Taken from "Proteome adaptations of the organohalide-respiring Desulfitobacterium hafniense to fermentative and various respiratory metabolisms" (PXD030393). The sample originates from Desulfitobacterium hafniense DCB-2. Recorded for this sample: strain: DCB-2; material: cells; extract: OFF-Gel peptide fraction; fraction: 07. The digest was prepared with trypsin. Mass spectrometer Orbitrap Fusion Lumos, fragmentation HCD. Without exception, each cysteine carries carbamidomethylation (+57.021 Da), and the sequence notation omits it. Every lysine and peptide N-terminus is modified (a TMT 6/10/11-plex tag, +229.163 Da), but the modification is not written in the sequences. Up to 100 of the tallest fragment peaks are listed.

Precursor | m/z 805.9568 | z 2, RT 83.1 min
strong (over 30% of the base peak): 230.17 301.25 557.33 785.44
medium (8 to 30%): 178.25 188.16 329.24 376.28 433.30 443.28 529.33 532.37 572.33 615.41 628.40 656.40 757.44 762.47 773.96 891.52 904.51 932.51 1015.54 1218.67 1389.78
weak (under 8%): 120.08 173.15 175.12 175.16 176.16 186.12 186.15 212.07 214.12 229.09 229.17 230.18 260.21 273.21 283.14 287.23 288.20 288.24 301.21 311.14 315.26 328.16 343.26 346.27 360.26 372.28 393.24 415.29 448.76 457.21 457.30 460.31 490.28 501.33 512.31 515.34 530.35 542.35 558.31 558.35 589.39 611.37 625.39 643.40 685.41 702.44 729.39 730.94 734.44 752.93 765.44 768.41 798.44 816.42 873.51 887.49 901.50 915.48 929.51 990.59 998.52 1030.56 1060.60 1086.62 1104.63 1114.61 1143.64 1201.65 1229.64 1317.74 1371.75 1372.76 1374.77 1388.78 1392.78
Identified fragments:
m/z 376.28: y1
m/z 433.30: y2
m/z 532.37: y3
m/z 329.24: b1
m/z 443.28: b2
m/z 557.33: b3
m/z 656.40: b4
m/z 785.44: b5
m/z 932.51: b6
m/z 515.34: y3-NH3
m/z 615.41: y4-CH4SO
m/z 762.47: y5-CH4SO
m/z 891.52: y6-CH4SO
m/z 990.59: y7-CH4SO
m/z 1104.63: y8-CH4SO
m/z 1218.67: y9-CH4SO
m/z 768.41: b5-NH3
m/z 915.48: b6-NH3
m/z 1015.54: b7-CH4SO
m/z 1114.61: b8-CH4SO
m/z 301.25: a1
m/z 415.29: a2
m/z 529.33: a3
m/z 628.40: a4
m/z 757.44: a5
m/z 904.51: a6
m/z 773.96: prec-CH4SO++
m/z 328.16: int NNV
m/z 457.21: int NNVE
m/z 120.08: imm(F)
m/z 230.17: tag ion
ID: VNNVEFM[+15.9949]VGK (prob. 0.99)
Modifications: oxidation on M7 | Calculated mass: 1609.8904 Da | Intensity explained: 69% | Backbone bonds with an ion: 9 of 9 | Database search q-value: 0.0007 | Species: Desulfitobacterium hafniense | Order taken from the database: none